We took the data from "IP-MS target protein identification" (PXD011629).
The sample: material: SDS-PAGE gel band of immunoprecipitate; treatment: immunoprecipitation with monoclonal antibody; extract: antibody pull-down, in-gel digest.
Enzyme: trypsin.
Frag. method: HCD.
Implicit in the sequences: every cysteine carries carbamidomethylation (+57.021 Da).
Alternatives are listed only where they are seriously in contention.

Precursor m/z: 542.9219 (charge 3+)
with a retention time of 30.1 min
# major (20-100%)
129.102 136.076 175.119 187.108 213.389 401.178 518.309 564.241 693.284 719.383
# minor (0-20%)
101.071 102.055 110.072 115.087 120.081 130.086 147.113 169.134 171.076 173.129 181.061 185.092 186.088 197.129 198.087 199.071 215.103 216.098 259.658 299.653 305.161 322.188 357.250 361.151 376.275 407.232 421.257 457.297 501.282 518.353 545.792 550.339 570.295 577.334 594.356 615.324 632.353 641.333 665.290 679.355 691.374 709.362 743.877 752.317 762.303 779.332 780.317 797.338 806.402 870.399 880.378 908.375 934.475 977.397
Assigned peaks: 101.071 -> Imm-Q, 102.055 -> Imm-E, 120.081 -> Imm-F, 136.076 -> Imm-Y, 169.134 -> internal PV-CO, 175.119 -> y1, 197.129 -> internal PV, 198.087 -> internal SQ-H2O, 216.098 -> internal SQ, 259.658 -> y4++, 305.161 -> y2-NH3, 322.188 -> y2, 401.178 -> b3, 421.257 -> y3, 501.282 -> y4-NH3, 518.309 -> y4, 564.241 -> b4, 615.324 -> y5-NH3, 632.353 -> y5, 665.290 -> a5, 693.284 -> b5, 719.383 -> y6, 752.317 -> a6, 762.303 -> b6-H2O, 780.317 -> b6, 880.378 -> a7, 908.375 -> b7, 934.475 -> y8, 977.397 -> b8-H2O
Best match: REDYESQSNPVFR - almost certain
Mods: none
Elemental formula: C69H103N21O25
Explained intensity: 60%
Organism: Homo sapiens